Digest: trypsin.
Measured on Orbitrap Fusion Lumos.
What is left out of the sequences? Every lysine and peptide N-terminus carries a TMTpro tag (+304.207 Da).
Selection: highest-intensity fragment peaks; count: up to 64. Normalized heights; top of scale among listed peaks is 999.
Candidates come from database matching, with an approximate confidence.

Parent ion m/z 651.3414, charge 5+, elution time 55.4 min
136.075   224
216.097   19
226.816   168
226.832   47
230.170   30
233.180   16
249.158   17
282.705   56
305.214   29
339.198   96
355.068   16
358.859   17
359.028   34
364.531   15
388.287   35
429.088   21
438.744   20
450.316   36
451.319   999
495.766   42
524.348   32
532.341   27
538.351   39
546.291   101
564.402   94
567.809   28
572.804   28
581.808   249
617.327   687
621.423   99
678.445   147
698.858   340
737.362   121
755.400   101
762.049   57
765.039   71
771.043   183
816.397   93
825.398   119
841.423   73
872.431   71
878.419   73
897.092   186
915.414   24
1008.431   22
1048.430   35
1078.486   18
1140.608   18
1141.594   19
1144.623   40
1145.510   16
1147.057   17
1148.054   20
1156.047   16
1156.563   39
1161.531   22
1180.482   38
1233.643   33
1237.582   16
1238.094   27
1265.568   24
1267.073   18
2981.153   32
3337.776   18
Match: RTDAQNTAAYIGN[Deamidated]GDRAETYTGGLK (good)
Molecular formula: C126[13C]14H224N36[15N]4O48 | Theoretical neutral mass: 3251.6668 Da | Intensity explained: 75% | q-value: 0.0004 | Measured neutral mass: 3251.671 Da
Identified fragments: imm. Y = 136.075, int NT = 216.097, y2 2+ = 282.705, tag ion = 305.214, b3 2+ = 339.198, b5 2+ = 438.744, y1 = 451.319, b6 2+ = 495.766, b7 2+ = 546.291, y2 = 564.402, b8-H2O 2+ = 572.804, b8 2+ = 581.808, b9 2+ = 617.327, y3 = 621.423, y4 = 678.445, b10 2+ = 698.858, b18 3+ = 737.362, b11 2+ = 755.400, b19 3+ = 771.043, b20 3+ = 825.398, b13 2+ = 841.423, b23 3+ = 897.092, b19-H2O 2+ = 1147.057, b9 = 1233.643, b20 2+ = 1237.582